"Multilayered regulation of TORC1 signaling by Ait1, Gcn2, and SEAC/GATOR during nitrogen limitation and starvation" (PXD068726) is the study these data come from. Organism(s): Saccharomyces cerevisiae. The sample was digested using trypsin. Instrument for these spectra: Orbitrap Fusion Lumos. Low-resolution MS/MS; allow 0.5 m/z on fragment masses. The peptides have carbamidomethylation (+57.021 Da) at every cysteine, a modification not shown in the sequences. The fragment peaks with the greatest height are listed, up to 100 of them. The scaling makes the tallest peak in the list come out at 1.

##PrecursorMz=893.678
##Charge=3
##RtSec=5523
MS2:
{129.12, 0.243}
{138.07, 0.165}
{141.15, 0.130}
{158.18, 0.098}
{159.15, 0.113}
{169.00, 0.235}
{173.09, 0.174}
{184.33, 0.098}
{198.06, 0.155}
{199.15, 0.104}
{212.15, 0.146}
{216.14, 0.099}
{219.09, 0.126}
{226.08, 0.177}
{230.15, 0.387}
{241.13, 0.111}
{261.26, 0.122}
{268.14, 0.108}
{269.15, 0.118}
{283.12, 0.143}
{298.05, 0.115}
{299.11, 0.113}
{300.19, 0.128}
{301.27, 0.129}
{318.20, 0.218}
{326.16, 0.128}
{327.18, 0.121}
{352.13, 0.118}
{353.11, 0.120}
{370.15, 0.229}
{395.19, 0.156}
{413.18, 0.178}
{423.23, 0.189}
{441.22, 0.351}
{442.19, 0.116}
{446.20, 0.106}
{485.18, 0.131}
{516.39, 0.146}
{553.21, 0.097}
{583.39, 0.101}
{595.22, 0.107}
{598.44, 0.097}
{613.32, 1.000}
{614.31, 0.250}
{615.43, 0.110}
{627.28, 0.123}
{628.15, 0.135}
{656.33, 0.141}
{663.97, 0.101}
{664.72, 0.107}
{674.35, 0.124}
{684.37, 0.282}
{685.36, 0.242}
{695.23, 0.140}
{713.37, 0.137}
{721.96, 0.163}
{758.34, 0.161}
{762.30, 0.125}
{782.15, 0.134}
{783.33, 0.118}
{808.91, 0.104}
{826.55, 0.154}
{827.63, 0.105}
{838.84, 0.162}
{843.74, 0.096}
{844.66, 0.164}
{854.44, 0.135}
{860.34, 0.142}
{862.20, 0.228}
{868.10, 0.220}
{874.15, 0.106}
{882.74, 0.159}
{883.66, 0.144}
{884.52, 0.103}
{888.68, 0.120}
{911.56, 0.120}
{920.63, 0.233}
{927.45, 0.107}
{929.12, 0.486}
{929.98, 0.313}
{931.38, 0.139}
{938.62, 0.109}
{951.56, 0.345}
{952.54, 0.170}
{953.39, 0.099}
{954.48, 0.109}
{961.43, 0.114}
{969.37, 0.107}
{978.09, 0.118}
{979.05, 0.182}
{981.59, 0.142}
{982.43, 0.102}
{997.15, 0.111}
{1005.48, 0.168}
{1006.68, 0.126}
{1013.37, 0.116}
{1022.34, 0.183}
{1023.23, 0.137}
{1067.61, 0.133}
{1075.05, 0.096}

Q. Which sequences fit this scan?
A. {"DGGAS(ph)AWGNQDDGNRS(ph)AWNNQGNK": "almost certain"}

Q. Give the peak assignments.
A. imm. W 159.15, b2 173.09, b3 230.15, y2 261.26, b4-18 283.12, b4 or y3-17 301.27, y3 318.20, b5-98 370.15, b6-98 441.22, b6-98 M+1 442.19, y4 446.20, b13^2 or y6-18 656.33, y6 674.35, b8-98 684.37, y12^2 or b14^2 713.37, y7 860.34, y17-98^2 929.12, y8 931.38, b18-98^2 954.48, y17^2 978.09